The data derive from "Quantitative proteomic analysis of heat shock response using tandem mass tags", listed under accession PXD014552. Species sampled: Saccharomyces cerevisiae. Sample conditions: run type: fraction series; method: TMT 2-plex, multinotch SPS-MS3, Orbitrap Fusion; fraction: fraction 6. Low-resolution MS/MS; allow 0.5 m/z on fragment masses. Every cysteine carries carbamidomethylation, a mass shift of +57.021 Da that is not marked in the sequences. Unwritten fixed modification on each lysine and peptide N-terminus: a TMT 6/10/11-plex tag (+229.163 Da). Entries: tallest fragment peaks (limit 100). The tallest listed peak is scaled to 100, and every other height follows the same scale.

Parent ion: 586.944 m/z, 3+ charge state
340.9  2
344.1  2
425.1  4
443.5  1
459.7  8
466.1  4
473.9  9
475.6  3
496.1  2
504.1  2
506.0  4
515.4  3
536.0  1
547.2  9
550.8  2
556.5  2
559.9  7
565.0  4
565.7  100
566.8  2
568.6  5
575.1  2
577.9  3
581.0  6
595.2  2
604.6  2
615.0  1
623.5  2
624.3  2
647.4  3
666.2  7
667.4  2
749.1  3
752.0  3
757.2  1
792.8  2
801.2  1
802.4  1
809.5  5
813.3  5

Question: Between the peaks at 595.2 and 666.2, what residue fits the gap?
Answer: The residue mass of alanine (A) is 71.0, which matches the gap of 71.0.

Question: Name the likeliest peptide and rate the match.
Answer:
  HEQGAGHM(ox)AEGYAR [very strong, 99%]

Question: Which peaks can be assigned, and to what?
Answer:
m/z 473.9: b7²⁺
m/z 547.2: b8²⁺
m/z 666.2: y6
m/z 813.3: y7
m/z 466.1: y4
m/z 475.6: y8²⁺
m/z 667.4: y6 13C
m/z 496.1: b2
m/z 792.8: b13²⁺
m/z 595.2: y5

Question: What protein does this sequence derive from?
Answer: Acetolactate synthase catalytic subunit, mitochondrial (ILV2, P07342), residues 138 to 151.

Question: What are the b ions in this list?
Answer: b2, b7, b8 and b13.

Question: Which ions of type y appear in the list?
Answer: y4, y5, y6, y7 and y8.

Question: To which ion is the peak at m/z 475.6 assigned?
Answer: The ion observed at m/z 475.6 is y8²⁺. It represents the last 8 residues (HMAEGYAR), charge 2+.